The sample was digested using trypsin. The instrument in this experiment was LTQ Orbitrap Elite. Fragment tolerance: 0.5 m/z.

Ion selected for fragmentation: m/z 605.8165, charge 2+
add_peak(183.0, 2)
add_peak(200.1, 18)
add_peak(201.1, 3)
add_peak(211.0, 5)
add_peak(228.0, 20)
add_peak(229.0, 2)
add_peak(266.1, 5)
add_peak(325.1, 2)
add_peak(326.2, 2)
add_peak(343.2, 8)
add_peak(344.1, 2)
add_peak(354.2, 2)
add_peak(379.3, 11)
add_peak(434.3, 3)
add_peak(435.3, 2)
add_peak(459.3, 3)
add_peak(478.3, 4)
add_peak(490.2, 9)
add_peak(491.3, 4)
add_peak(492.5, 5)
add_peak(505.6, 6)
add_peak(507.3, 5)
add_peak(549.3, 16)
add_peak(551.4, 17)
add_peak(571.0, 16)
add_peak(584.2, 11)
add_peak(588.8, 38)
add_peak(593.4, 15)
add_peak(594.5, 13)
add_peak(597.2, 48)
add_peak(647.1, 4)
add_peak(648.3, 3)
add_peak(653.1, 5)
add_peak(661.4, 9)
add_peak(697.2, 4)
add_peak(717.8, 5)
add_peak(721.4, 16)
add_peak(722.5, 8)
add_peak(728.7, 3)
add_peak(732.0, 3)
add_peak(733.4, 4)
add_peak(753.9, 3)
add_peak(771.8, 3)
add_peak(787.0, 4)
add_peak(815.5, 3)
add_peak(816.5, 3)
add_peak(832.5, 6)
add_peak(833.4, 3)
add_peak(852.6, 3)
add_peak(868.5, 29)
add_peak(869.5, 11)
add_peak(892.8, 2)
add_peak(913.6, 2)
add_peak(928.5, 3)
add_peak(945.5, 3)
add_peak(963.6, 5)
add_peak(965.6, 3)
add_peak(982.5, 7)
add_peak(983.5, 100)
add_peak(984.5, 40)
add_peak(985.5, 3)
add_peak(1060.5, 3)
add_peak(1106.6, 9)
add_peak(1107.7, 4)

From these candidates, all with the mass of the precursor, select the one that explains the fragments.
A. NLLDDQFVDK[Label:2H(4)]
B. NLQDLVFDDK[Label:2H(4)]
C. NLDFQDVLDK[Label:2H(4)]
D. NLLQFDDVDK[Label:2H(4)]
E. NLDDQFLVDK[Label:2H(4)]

C

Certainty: firm
Peak annotations: y8 983.5 | p-H2O++ 597.2 | y8 isotope 984.5 | y7 868.5 | b2 228.0 | a2 200.1 | y6 721.4 | y9++ 549.3 | y5 593.4 | y7 isotope 869.5 | y3 379.3 | b4 490.2 | b3 343.2 | y6 isotope 722.5 | b7 832.5 | y2 266.1 | y4 478.3 | b4 isotope 491.3 | b6 733.4 | y8-H2O 965.6 | b8 945.5 | b7 isotope 833.4 | b8-NH3 928.5 | b9 1060.5 | b3-NH3 326.2 | b3-H2O 325.1